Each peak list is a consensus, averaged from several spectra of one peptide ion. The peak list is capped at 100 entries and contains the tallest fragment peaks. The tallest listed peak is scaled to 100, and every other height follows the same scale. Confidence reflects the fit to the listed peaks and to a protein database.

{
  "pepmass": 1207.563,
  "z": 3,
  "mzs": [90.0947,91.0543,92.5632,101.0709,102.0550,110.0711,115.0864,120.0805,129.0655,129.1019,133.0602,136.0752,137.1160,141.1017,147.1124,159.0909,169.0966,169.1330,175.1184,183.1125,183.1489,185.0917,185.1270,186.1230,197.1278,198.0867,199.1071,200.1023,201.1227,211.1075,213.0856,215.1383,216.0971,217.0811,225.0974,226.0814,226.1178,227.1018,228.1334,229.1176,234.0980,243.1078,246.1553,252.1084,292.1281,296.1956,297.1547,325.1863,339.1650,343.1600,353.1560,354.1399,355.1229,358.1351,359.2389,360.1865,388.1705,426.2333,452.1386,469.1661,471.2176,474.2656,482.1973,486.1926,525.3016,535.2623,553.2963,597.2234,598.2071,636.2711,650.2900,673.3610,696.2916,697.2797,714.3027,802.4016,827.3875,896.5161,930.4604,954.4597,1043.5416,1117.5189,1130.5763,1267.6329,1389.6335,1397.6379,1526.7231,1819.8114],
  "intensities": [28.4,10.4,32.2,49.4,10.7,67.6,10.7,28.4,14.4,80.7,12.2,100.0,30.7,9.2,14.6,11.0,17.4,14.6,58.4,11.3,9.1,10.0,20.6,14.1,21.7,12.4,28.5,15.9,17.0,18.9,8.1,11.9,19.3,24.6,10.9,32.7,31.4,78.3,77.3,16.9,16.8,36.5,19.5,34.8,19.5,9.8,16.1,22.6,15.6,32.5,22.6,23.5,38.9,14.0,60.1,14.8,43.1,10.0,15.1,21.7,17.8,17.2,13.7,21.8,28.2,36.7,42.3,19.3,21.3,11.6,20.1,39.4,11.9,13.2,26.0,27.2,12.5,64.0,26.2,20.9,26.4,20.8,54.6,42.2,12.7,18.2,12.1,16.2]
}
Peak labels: immonium Q at 101.0709; immonium E at 102.0550; immonium H at 110.0711; immonium Y at 136.0752; y1 at 175.1184; b2-17 at 211.1075; b2 at 228.1334; y2 at 246.1553; b3 at 343.1600; y3 at 359.2389; b4 at 471.2176; y4 at 474.2656; int(PELNV) at 553.2963; y6 at 673.3610; b6-18 at 696.2916; b6-17 at 697.2797; b6 at 714.3027; y7 at 802.4016; b7 at 827.3875; y8 at 930.4604; y9 at 1043.5416; y10 at 1130.5763; y11 at 1267.6329; y24^2 at 1397.6379; y13 at 1526.7231
Top candidate: VQDQN(+0.98)QIPELNVYQCGTYQMHSLQEAQDIAR (prob. 0.98)
Mods: deamidation on N5; Chemical formula: C153H238N44O54S2; Theoretical neutral mass: 3619.6671 Da; Matched intensity: 39%; Cleavages seen: 16 of 30; Order not fixed by the main ion series: V1-Q2, N5-Q6, P8-Y18, Q19-M20, A26-Q27

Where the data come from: Sample from Escherichia coli. Precursors were fragmented using HCD.